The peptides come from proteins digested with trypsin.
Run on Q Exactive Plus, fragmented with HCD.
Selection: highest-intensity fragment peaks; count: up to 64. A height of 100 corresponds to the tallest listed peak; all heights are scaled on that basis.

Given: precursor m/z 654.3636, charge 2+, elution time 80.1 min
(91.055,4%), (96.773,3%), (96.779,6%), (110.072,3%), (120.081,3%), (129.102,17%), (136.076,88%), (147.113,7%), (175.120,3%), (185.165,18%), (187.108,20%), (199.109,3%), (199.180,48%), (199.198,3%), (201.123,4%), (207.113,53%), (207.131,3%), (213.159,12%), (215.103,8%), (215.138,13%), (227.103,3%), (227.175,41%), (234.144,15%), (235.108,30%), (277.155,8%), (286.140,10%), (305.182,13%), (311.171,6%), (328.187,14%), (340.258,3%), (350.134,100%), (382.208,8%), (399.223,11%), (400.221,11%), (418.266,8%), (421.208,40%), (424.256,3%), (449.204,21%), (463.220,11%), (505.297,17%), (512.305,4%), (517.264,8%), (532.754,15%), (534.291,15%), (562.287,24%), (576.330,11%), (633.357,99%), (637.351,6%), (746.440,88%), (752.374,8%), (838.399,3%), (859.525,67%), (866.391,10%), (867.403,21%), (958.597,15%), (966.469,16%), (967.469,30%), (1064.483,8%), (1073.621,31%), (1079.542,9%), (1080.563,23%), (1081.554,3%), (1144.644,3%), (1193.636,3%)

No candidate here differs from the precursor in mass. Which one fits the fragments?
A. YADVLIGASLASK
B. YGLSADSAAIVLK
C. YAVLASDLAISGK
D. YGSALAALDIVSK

The answer is YADVLIGASLASK, option A. Matching b and y ions: 15 for A, 3 for B, 4 for C and 3 for D.

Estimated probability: 0.99
Ion assignments: 129.10 -> y1-18 | 136.08 -> immonium Y | 147.11 -> y1 | 185.17 -> VL-28 internal | 187.11 -> DV-28 internal | 199.18 -> LI-28 internal | 201.12 -> SL internal | 207.11 -> a2 | 213.16 -> VL internal | 215.10 -> DV internal | 227.18 -> LI internal | 234.14 -> y2 | 235.11 -> b2 | 286.14 -> ADV internal | 305.18 -> y3 | 328.19 -> DVL internal | 350.13 -> b3 | 399.22 -> ADVL internal | 418.27 -> y4 | 421.21 -> a4 | 449.20 -> b4 | 505.30 -> y5 | 534.29 -> a5 | 562.29 -> b5 | 576.33 -> y6 | 633.36 -> y7 | 746.44 -> y8 | 859.53 -> y9 | 958.60 -> y10 | 1073.62 -> y11